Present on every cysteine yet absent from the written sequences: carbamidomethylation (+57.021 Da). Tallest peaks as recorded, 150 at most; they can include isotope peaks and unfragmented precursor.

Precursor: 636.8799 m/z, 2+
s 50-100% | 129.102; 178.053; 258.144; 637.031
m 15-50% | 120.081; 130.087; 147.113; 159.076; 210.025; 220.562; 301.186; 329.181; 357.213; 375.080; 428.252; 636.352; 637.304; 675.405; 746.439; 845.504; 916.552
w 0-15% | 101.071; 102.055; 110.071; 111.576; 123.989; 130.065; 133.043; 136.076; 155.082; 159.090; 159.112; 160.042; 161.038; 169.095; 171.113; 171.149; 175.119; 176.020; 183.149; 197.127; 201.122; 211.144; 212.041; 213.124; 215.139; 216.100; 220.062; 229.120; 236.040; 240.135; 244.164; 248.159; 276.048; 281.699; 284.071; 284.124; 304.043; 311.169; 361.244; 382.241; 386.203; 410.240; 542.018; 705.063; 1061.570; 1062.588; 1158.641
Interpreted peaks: y1-H2O = 129.102; y1-NH3 = 130.087; y1 = 147.113; b2 = 159.076; int(AGS) = 216.100; b3-H2O = 240.135; y2 = 248.159; b3 = 258.144; b4 = 357.213; y3 = 361.244; b5-H2O = 410.240; b5 = 428.252; y7 = 675.405; y8 = 746.439; y9 = 845.504; y10 = 916.552
Match: SAVVAVAGSAVITK
Conf.: 99%
Runners-up: none in contention
Calculated monoisotopic mass: 1271.7449 Da; Precursor error: +0.3 ppm; Share of listed intensity explained: 36%; Cleavages seen: 9 of 13; Order not fixed by the main ion series: S1-A2, G8-V11

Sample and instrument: Digestion protease: trypsin. Instrument used: Orbitrap Fusion. Fragment peaks have been charge-reduced to 1+ wherever their charge could be determined.